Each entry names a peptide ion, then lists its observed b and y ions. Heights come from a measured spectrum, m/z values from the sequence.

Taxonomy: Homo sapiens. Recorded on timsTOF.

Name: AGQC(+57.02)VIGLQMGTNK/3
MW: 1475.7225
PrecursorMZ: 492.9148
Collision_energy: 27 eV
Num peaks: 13
261.16 35 y(2)
417.16 48 b(4)
419.22 64 y(4)
516.22 60 b(5)
550.27 36 y(5)
629.31 35 b(6)
678.32 33 y(6)
686.33 57 b(7)
791.41 35 y(7)
799.41 100 b(8)
848.43 41 y(8)
927.47 34 b(9)
961.51 34 y(9)

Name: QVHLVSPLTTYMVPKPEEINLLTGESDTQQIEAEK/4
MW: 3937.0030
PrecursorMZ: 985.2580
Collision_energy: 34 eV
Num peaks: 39
276.16 49 y(2)
347.19 88 y(3)
423.22 57 y(7)²⁺
476.24 78 y(4)
577.35 49 b(5)
589.32 89 y(5)
620.34 32 b(11)²⁺
639.30 43 y(11)²⁺
664.38 27 b(6)
667.81 28 y(12)²⁺
685.86 21 b(12)²⁺
717.38 100 y(6)
718.33 22 y(13)²⁺
735.39 67 b(13)²⁺
761.43 41 b(7)
774.87 59 y(14)²⁺
845.44 18 y(7)
874.51 44 b(8)
888.44 75 y(16)²⁺
946.48 37 y(8)
1025.54 36 b(18)²⁺
1061.51 46 y(9)
1082.08 54 b(19)²⁺
1139.10 42 b(20)²⁺
1148.54 63 y(10)
1195.64 54 b(21)²⁺
1235.12 36 y(22)²⁺
1239.67 66 b(11)
1252.19 71 b(22)²⁺
1277.59 30 y(11)
1284.66 50 y(23)²⁺
1302.71 44 b(23)²⁺
1331.22 42 b(24)²⁺
1334.61 46 y(12)
1350.18 32 y(24)²⁺
1395.74 42 b(25)²⁺
1435.65 43 y(13)
1482.23 33 y(26)²⁺
1548.74 29 y(14)

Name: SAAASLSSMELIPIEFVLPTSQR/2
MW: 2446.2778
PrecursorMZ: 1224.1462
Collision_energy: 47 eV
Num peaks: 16
388.18 31 b(5)
501.27 41 b(6)
588.30 66 b(7)
588.31 100 y(5)
675.33 45 b(8)
701.39 32 y(6)
800.46 44 y(7)
806.37 19 b(9)
935.41 31 b(10)
947.53 16 y(8)
1048.50 36 b(11)
1076.57 39 y(9)
1161.58 28 b(12)
1286.71 55 y(11)
1399.79 33 y(12)
1641.92 20 y(14)

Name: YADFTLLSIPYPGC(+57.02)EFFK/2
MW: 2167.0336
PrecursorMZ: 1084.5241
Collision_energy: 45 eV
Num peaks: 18
294.18 40 y(2)
350.13 39 b(3)
570.29 30 y(4)
598.25 100 b(5)
711.33 46 b(6)
824.42 47 b(7)
884.40 22 y(7)
911.45 50 b(8)
1024.54 59 b(9)
1047.46 38 y(8)
1144.51 89 y(9)
1257.60 70 y(10)
1284.65 30 b(11)
1344.63 29 y(11)
1438.73 20 b(13)
1457.71 32 y(12)
1570.80 38 y(13)
1671.85 29 y(14)

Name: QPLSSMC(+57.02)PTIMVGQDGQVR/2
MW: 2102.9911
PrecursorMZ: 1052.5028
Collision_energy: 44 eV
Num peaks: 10
459.27 62 y(4)
644.31 55 b(6)
759.37 85 y(7)
804.34 30 b(7)
858.44 61 y(8)
989.48 67 y(9)
1203.61 43 y(11)
1246.56 68 b(11)
1300.67 100 y(12)
1460.70 34 y(13)

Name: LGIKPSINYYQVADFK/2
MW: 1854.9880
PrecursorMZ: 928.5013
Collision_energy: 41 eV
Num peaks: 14
294.18 50 y(2)
412.29 50 b(4)
480.25 100 y(4)
509.34 65 b(5)
579.31 43 y(5)
596.38 34 b(6)
707.37 56 y(6)
709.46 34 b(7)
823.50 42 b(8)
1149.63 34 b(10)
1277.69 46 b(11)
1376.76 29 b(12)
1444.71 38 y(12)
1562.82 35 b(14)

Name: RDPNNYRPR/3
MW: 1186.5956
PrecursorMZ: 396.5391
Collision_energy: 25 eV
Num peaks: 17
272.14 40 b(2)
272.17 25 y(2)
353.19 13 y(5)²⁺
369.19 29 b(3)
410.21 15 y(6)²⁺
428.27 9 y(3)
458.72 24 b(7)²⁺
458.74 100 y(7)²⁺
483.23 37 b(4)
507.25 20 b(8)²⁺
516.25 51 y(8)²⁺
591.34 11 y(4)
597.27 19 b(5)
705.38 10 y(5)
760.34 32 b(6)
819.42 7 y(6)
916.44 18 b(7)

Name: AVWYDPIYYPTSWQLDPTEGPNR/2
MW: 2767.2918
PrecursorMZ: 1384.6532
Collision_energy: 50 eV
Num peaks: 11
357.19 98 b(3)
386.21 100 y(3)
443.24 88 y(4)
520.26 89 b(4)
635.28 50 b(5)
770.38 47 y(7)
845.42 53 b(7)
998.49 40 y(9)
1008.48 77 b(8)
1126.55 50 y(10)
1171.55 53 b(9)

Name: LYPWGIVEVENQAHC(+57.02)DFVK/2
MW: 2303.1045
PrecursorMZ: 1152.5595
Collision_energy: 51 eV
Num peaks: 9
393.25 59 y(3)
560.29 95 b(4)
617.31 86 b(5)
668.31 44 y(5)
730.39 100 b(6)
805.37 79 y(6)
876.40 63 y(7)
958.50 71 b(8)
1346.62 66 y(11)

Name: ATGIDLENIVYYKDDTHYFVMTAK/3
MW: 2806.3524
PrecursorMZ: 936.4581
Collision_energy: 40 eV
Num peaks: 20
343.20 65 b(4)
458.22 63 b(5)
549.28 72 y(9)²⁺
571.31 52 b(6)
664.30 22 y(11)²⁺
696.37 25 y(6)
700.35 71 b(7)
798.40 87 b(14)²⁺
859.44 40 y(7)
891.41 66 y(14)²⁺
927.48 53 b(9)
1054.51 55 y(17)²⁺
1056.50 79 b(18)²⁺
1097.54 71 y(9)
1119.03 61 y(18)²⁺
1130.03 40 b(19)²⁺
1175.57 71 y(19)²⁺
1179.57 57 b(20)²⁺
1233.09 100 y(20)²⁺
1318.14 37 y(22)²⁺

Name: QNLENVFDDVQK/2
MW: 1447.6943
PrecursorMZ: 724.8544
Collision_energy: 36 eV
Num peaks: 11
485.24 95 b(4)
489.27 100 y(4)
599.28 81 b(5)
604.29 52 y(5)
751.36 58 y(6)
850.43 89 y(7)
964.47 73 y(8)
1075.47 86 b(9)
1093.52 76 y(9)
1206.60 60 y(10)
1320.64 77 y(11)

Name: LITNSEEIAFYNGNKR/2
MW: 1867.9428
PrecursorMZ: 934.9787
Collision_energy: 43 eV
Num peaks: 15
474.28 99 y(4)
529.30 100 b(5)
588.32 75 y(5)
658.34 31 b(6)
751.38 27 y(6)
787.38 94 b(7)
898.45 77 y(7)
900.47 73 b(8)
969.49 31 y(8)
971.50 19 b(9)
1082.57 55 y(9)
1118.57 58 b(10)
1211.62 54 y(10)
1340.66 65 y(11)
1642.78 50 y(14)

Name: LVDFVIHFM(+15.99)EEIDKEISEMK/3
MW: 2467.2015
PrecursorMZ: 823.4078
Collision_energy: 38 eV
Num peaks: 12
407.20 58 y(3)
475.26 90 b(4)
494.23 53 y(4)
574.32 34 b(5)
607.31 37 y(5)
891.41 75 y(14)²⁺
931.46 55 b(15)²⁺
947.95 71 y(15)²⁺
1071.02 62 y(17)²⁺
1096.04 61 b(18)²⁺
1128.53 100 y(18)²⁺
1178.07 52 y(19)²⁺